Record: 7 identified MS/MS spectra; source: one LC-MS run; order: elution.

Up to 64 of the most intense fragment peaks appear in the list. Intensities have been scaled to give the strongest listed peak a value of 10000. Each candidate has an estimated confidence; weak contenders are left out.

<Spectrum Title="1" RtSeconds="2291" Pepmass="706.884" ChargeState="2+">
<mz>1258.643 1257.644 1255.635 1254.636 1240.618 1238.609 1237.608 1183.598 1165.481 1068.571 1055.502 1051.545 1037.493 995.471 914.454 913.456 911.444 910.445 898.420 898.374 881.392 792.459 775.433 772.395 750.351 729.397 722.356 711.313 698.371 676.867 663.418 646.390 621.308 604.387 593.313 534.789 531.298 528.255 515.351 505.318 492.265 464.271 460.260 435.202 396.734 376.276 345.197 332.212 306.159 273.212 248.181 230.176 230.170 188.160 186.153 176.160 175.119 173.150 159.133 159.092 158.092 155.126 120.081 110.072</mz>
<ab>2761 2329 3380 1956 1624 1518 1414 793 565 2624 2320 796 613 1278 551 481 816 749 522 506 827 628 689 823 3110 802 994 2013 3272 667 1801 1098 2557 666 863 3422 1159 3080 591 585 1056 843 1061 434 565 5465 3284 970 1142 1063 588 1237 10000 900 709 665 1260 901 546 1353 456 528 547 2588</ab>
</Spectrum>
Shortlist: {"(tmt)-DFEEMRK(tmt)": "99%"}
PTMs: a TMT 6/10/11-plex tag on the N-terminus and a TMT 6/10/11-plex tag on K7
Calculated monoisotopic mass: 1411.7535 Da
Cleavages seen: 6 of 6
Taxon: Homo sapiens
Residues whose order the peaks leave open: none
Assigned peaks: 230.170 cleaved tag | 376.276 y1 | 534.789 y6^2+ | 345.197 b1 | 698.371 p-NH3^2+ | 750.351 b4 | 1068.571 y6 | 621.308 b3 | 663.418 y3 | 646.390 y3-NH3 | 492.265 b2 | 722.356 a4 | 593.313 a3 | 464.271 a2 | 881.392 b5 | 1051.545 y6-NH3 | 775.433 y4-NH3 | 792.459 y4 | 1037.493 b6 | 515.351 y2-NH3 | 396.734 y4^2+ | 120.081 imm F

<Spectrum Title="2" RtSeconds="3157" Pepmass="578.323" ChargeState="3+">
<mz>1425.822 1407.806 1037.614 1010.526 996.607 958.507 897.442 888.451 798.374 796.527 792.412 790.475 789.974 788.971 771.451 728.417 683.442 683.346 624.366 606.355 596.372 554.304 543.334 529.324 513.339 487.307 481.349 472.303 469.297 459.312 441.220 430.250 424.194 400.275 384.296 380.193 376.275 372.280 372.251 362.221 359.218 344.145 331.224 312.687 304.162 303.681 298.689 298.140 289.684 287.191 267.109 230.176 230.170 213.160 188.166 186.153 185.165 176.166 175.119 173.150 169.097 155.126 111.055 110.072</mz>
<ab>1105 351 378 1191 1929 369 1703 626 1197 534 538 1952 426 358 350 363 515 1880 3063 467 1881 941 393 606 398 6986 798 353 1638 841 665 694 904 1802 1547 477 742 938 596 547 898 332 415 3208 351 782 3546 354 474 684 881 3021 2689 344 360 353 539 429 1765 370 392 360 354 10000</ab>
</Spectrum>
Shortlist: {"(tmt)-GISHVIVDEIHER": "99%"}
PTMs: a TMT 6/10/11-plex tag on the N-terminus
Calculated monoisotopic mass: 1731.9471 Da
Cleavages seen: 12 of 12
Taxon: Homo sapiens
Residues whose order the peaks leave open: none
Assigned peaks: 110.072 imm H | 487.307 b3 | 312.687 b4^2+ | 624.366 b4 | 230.170 cleaved tag | 596.372 a4 | 683.346 y5 | 400.275 b2 | 175.119 y1 | 897.442 y7 | 469.297 b3-H2O | 798.374 y6 | 1010.526 y8 | 554.304 y4 | 372.280 a2 | 424.194 y3-NH3 | 267.109 int(HE) | 459.312 a3 | 303.681 b4-H2O^2+ | 287.191 b1 | 441.220 y3 | 362.221 b5^2+ | 185.165 int(VI-CO) | 380.193 int(EIH) | 606.355 b4-H2O | 304.162 y2 | 213.160 int(VI) | 344.145 int(VDE)

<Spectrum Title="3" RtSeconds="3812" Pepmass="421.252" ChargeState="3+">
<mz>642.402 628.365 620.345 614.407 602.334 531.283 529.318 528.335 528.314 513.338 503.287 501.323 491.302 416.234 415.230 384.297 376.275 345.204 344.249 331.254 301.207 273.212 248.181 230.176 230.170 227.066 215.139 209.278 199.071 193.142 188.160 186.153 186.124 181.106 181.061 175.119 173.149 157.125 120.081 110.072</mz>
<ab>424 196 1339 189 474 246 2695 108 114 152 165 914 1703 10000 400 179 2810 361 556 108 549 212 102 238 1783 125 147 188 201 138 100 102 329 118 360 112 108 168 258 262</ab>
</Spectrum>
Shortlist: {"(tmt)-ADILEDK(tmt)": "99%"}
PTMs: a TMT 6/10/11-plex tag on the N-terminus and a TMT 6/10/11-plex tag on K7
Calculated monoisotopic mass: 1260.7331 Da
Cleavages seen: 6 of 6
Taxon: Homo sapiens
Residues whose order the peaks leave open: none
Assigned peaks: 416.234 b2 | 376.275 y1 | 529.318 b3 | 230.170 cleaved tag | 491.302 y2 | 620.345 y3 | 501.323 a3 | 301.207 b1 | 602.334 y3-H2O | 642.402 b4 | 273.212 a1 | 614.407 a4

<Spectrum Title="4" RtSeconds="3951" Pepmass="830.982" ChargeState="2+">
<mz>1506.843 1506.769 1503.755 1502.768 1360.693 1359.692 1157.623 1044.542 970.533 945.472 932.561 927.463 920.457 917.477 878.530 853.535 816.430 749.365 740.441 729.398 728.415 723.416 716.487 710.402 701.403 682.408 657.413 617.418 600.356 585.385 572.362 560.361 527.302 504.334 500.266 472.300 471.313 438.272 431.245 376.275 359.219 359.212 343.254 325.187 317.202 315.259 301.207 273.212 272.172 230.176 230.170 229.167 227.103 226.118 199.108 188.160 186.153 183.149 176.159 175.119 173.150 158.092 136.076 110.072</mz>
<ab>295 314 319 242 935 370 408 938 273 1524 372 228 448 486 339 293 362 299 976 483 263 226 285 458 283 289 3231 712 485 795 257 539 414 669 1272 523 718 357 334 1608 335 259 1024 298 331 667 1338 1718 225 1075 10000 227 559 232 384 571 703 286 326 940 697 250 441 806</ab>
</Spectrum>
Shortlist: {"(tmt)-LQEESEVLQK(tmt)": "99%"}
PTMs: a TMT 6/10/11-plex tag on the N-terminus and a TMT 6/10/11-plex tag on K10
Calculated monoisotopic mass: 1659.9449 Da
Cleavages seen: 9 of 9
Taxon: Homo sapiens
Residues whose order the peaks leave open: none
Assigned peaks: 230.170 cleaved tag | 376.275 y1 | 945.472 b6 | 343.254 b1 | 1044.542 b7 | 471.313 b2 | 617.418 y3 | 504.334 y2 | 315.259 a1 | 917.477 a6 | 600.356 b3 | 729.398 b4 | 1157.623 b8 | 932.561 y6 | 816.430 b5 | 716.487 y4 | 701.403 a4 | 572.362 a3 | 927.463 b6-H2O

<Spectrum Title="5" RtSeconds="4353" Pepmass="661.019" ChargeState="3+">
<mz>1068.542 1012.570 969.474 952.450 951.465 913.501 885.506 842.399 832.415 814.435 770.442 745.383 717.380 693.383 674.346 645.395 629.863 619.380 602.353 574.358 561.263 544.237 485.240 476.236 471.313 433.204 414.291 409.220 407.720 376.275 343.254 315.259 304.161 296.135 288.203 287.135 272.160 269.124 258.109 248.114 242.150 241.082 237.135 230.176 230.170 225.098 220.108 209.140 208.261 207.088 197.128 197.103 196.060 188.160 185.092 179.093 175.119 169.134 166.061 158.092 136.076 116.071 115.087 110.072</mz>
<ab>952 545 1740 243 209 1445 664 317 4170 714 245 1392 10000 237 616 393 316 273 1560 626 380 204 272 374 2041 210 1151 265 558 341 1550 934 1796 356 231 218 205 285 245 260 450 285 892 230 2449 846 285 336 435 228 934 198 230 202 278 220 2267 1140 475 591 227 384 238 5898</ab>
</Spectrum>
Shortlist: {"(tmt)-IAGMDPVVHSALQEER": "99%"}
PTMs: a TMT 6/10/11-plex tag on the N-terminus
Calculated monoisotopic mass: 1980.0302 Da
Cleavages seen: 15 of 15
Taxon: Homo sapiens
Residues whose order the peaks leave open: none
Assigned peaks: 717.380 b5 | 110.072 imm H | 832.415 y7 | 230.170 cleaved tag | 175.119 y1 | 471.313 b3 | 304.161 y2 | 969.474 y8 | 602.353 b4 | 343.254 b1 | 913.501 b7 | 745.383 y6 | 414.291 b2 | 169.134 int(PV-CO) | 1068.542 y9 | 315.259 a1 | 197.128 int(PV) | 237.135 int(VH) | 225.098 int(HS) | 814.435 b6 | 885.506 a7 | 574.358 a4 | 674.346 y5 | 158.092 y1-NH3 | 1012.570 b8 | 242.150 int(LQ) | 561.263 y4 | 476.236 y8-H2O^2+ | 296.135 int(HSA) | 209.140 int(VH-CO) | 485.240 y8^2+ | 409.220 int(HSAL) | 258.109 int(QE) | 952.450 y8-NH3 | 207.088 int(HS-H2O) | 287.135 y2-NH3 | 433.204 y3 | 951.465 y8-H2O | 272.160 int(SAL) | 544.237 y4-NH3 | 197.103 int(HS-CO)

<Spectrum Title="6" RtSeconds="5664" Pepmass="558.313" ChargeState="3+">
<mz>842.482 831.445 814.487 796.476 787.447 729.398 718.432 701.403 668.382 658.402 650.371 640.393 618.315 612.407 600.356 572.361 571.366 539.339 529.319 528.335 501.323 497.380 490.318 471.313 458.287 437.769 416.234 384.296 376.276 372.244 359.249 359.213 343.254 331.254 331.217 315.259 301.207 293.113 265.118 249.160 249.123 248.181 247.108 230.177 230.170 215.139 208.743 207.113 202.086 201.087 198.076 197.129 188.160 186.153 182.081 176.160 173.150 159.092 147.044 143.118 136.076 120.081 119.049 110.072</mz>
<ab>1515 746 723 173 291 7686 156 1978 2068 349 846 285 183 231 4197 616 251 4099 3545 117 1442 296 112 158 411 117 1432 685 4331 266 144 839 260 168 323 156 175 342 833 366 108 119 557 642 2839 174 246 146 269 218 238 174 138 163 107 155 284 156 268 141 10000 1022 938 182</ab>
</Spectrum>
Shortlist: {"(tmt)-EGLAELYEYK(tmt)": "99%"}
PTMs: a TMT 6/10/11-plex tag on the N-terminus and a TMT 6/10/11-plex tag on K10
Calculated monoisotopic mass: 1671.9125 Da
Cleavages seen: 9 of 9
Taxon: Homo sapiens
Residues whose order the peaks leave open: none
Assigned peaks: 136.076 imm Y | 729.398 b5 | 376.276 y1 | 600.356 b4 | 539.339 y2 | 529.319 b3 | 230.170 cleaved tag | 668.382 y3 | 701.403 a5 | 842.482 b6 | 501.323 a3 | 416.234 b2 | 650.371 y3-H2O | 359.213 b1 | 265.118 int(YE-CO) | 831.445 y4 | 814.487 a6 | 572.361 a4 | 293.113 int(YE) | 331.217 a1 | 201.087 int(AE) | 359.249 y1-NH3

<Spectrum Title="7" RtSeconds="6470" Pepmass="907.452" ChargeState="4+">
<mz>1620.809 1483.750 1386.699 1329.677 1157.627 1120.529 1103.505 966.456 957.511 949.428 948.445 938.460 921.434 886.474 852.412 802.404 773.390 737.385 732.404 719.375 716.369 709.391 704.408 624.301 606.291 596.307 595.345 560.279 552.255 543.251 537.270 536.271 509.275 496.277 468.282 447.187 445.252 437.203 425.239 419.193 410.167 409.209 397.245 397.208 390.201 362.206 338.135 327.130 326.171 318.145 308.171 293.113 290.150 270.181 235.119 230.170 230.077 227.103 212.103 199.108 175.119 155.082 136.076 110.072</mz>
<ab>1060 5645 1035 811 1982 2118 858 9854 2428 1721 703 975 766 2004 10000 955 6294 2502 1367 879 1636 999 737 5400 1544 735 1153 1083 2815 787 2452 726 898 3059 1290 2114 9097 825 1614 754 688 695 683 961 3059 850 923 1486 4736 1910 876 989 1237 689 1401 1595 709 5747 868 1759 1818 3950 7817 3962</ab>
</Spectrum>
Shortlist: {"(tmt)-C(cam)FSIDNPGYEPEVVAVHPGGDTVAIGGVDGNVR": "99%"}
PTMs: a TMT 6/10/11-plex tag on the N-terminus and carbamidomethylation on C1
Calculated monoisotopic mass: 3625.7674 Da
Cleavages seen: 19 of 32
Taxon: Homo sapiens
Residues whose order the peaks leave open: P7-G8, Y9-V16, G20-D21, T22-V23, G27-V28, G30-V32
Assigned peaks: 852.412 b5 | 966.456 b6 | 445.252 y4 | 136.076 imm Y | 773.390 y8 | 227.103 int(EP) | 1483.750 y16 | 624.301 b3 | 326.171 int(PEV) | 110.072 imm H | 155.082 int(PG) | 390.201 b1 | 496.277 int(PEVVA) | 737.385 b4 | 537.270 b2 | 957.511 y10 | 1120.529 b8 | 447.187 int(PGYE) | 886.474 y9 | 1157.627 y12 | 318.145 int(PGY) | 175.119 y1 | 199.108 int(EP-CO) | 949.428 b6-NH3 | 716.369 y7 | 425.239 int(PEVV) | 230.170 cleaved tag | 606.291 b3-H2O | 327.130 int(DNP) | 235.119 int(HP) | 595.345 int(PEVVAV) | 560.279 y5 | 1620.809 y17 | 1386.699 y15 | 709.391 a4 | 293.113 int(YE) | 938.460 a6 | 509.275 a2 | 719.375 b4-H2O | 308.171 int(AVH) | 212.103 int(NP) | 1103.505 b8-NH3 | 362.206 a1 | 1329.677 y14 | 543.251 y5-NH3 | 596.307 a3 | 230.077 int(DN) | 948.445 b6-H2O | 270.181 int(VVA)

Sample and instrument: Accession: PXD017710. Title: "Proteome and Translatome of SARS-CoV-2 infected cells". The sample was taken from Homo sapiens. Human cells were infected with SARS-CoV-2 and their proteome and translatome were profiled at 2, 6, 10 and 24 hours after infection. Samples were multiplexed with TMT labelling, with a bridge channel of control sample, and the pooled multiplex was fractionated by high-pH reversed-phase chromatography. Recorded for this sample: run type: fraction series; material: cells; fraction: 3. The proteins underwent trypsin digestion. Acquisition details: instrument Q Exactive HF, fragmentation HCD.